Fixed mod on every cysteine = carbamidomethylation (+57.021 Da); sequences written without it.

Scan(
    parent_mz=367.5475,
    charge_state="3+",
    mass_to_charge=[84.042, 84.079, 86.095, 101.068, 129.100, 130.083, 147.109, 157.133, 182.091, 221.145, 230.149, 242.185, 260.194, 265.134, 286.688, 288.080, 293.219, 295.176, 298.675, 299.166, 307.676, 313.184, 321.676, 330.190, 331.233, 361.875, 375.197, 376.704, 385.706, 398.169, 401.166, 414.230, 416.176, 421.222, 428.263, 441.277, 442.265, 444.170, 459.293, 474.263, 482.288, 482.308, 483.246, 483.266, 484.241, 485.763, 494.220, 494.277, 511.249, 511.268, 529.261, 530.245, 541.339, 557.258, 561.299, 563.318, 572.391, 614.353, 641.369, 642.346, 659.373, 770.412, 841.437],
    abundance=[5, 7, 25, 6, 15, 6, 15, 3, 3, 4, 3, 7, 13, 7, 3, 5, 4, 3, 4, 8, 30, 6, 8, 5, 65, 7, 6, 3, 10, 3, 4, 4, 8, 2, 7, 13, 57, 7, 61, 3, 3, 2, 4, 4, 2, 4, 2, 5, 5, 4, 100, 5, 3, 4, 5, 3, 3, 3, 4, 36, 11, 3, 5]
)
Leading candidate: LKGDDLQAIK (almost certain)
Share of listed intensity explained: 68%; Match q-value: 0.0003; Residues whose order the peaks leave open: G3-D4, I9-K10
Fragment annotation: 86.10 -> Imm-L/I | 230.15 -> y4(2+) | 242.19 -> b2 | 260.19 -> y2 | 265.13 -> b5(2+) | 286.69 -> y5(2+) | 288.08 -> GDD internal | 313.18 -> LQA internal | 321.68 -> b6(2+) | 331.23 -> y3 | 361.88 -> precursor-NH3(3+) | 376.70 -> b7-H2O(2+) | 385.71 -> b7(2+) | 401.17 -> GDDL internal | 414.23 -> b4 | 416.18 -> KGDD internal | 421.22 -> b8(2+) | 442.27 -> y4-NH3 | 459.29 -> y4 | 485.76 -> y9-NH3(2+) | 494.28 -> y9(2+) | 511.25 -> b5-H2O | 529.26 -> b5 | 614.35 -> a6 | 642.35 -> b6 | 770.41 -> b7 | 841.44 -> b8

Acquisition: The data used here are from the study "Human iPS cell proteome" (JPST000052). Sample: Homo sapiens. Conditions of this sample: strain: 201B7 (induced pluripotent stem cell line); material: cells. The peptides come from proteins digested with trypsin. The mass spectrometer used for acquisition was TripleTOF 5600.